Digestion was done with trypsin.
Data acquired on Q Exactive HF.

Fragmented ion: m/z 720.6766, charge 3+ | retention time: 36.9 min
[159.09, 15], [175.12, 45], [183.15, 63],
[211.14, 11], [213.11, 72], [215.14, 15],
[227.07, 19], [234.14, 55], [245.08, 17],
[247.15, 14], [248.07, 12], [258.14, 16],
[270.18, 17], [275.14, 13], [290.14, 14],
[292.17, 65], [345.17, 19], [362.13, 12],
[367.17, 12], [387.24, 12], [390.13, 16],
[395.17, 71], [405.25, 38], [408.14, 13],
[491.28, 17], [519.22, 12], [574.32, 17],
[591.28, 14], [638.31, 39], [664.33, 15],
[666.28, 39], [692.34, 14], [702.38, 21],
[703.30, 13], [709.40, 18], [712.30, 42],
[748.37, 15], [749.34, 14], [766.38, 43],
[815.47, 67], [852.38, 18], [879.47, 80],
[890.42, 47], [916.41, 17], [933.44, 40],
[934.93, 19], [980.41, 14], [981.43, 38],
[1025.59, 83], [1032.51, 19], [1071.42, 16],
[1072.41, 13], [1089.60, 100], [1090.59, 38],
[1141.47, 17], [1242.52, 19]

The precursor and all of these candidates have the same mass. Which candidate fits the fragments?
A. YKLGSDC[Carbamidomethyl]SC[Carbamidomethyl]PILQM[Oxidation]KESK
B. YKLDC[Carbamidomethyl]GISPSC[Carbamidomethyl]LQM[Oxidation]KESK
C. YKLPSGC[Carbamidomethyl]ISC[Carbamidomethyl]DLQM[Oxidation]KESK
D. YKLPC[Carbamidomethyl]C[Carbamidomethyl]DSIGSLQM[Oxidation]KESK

A.

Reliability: 99%
Peaks accounted for: 234.14 (y(2)), 491.28 (y(4)), 638.31 (y(5)), 766.38 (y(6)), 879.47 (y(7)), 1089.60 (y(9)), 934.93 (y(16)++), 292.17 (b(2)), 405.25 (b(3)), 664.33 (b(6)), 1071.42 (b(9)), 345.17 (y(3)-H2O), 574.32 (y(5)-CH4SO), 702.38 (y(6)-CH4SO), 748.37 (y(6)-H2O), 749.34 (y(6)-NH3), 1025.59 (y(9)-CH4SO), 275.14 (b(2)-NH3), 387.24 (b(3)-H2O), 890.42 (b(15)-H2O++), 258.14 (int(LGS))